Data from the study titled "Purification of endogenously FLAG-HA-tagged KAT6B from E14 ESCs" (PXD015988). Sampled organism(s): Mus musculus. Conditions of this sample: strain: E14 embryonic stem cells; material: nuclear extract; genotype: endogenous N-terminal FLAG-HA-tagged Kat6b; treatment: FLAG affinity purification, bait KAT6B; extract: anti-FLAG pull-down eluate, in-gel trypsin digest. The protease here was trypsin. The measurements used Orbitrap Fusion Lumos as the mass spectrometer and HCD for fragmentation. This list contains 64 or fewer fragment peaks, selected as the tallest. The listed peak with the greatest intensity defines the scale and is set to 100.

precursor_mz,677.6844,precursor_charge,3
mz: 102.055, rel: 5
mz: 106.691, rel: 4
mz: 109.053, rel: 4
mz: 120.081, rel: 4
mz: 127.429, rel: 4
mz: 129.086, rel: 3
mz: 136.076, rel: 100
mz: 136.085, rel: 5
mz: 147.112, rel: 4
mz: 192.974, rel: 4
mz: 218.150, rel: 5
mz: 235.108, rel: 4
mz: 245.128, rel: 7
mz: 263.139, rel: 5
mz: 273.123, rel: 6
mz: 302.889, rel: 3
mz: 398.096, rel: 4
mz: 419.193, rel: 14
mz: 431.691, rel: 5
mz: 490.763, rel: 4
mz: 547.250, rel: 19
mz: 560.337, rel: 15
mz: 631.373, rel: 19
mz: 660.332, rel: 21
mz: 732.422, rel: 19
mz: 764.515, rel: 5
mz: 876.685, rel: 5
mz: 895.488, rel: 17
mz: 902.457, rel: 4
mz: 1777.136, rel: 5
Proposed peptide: (ac)-TFQQILEYAYTATLQAK 0.90
Chemical formula: C94H143N21O29 | Bond coverage: 10 of 16 | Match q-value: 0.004 | Protein match: Zinc finger and BTB domain containing 16 (Zbtb16, Q3UQ17) | Protein's organism: Mus musculus
Assignments: {"147.112": "y1", "218.150": "y2", "560.337": "y5", "631.373": "y6", "732.422": "y7", "895.488": "y8", "419.193": "b3", "547.250": "b4", "660.332": "b5", "902.457": "b7", "273.123": "b2-H2O", "263.139": "a2", "235.108": "YA internal", "102.055": "immonium E", "120.081": "immonium F", "136.076": "immonium Y"}